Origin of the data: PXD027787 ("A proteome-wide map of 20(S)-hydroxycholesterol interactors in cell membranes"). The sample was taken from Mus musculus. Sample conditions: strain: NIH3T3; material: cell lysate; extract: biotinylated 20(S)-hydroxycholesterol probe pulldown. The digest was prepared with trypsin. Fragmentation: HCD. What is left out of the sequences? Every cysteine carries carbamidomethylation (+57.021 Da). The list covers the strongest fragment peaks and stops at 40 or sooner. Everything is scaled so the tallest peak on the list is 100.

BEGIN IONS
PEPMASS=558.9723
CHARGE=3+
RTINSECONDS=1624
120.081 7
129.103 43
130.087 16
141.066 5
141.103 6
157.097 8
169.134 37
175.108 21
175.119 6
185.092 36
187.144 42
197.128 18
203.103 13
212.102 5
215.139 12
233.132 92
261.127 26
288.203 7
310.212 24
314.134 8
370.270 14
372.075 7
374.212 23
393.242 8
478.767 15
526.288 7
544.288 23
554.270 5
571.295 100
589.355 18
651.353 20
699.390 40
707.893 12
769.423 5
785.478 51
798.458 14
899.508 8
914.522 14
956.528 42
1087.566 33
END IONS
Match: M[Oxidation]LITIMGTVKPNANR - very high
Theoretical neutral mass: 1673.8957 Da
Matched intensity: 63%
From protein: Galectin-3 (Lgals3, P16110)
Location: 144-158
Organism: Mus musculus
Neutral mass: 1673.895 Da
Assigned peaks: 175.119 = y(1), 187.144 = int IT-CO, 197.128 = b(2)-CH4SO, 212.102 = int PN, 215.139 = int IT, 233.132 = a(2), 261.127 = b(2), 310.212 = b(3)-CH4SO, 374.212 = b(3), 478.767 = y(9)^2, 544.288 = y(10)^2, 554.270 = y(5)-NH3, 571.295 = y(5), 651.353 = y(12)^2, 699.390 = y(6), 707.893 = y(13)^2, 798.458 = y(7), 899.508 = y(8), 956.528 = y(9), 1087.566 = y(10)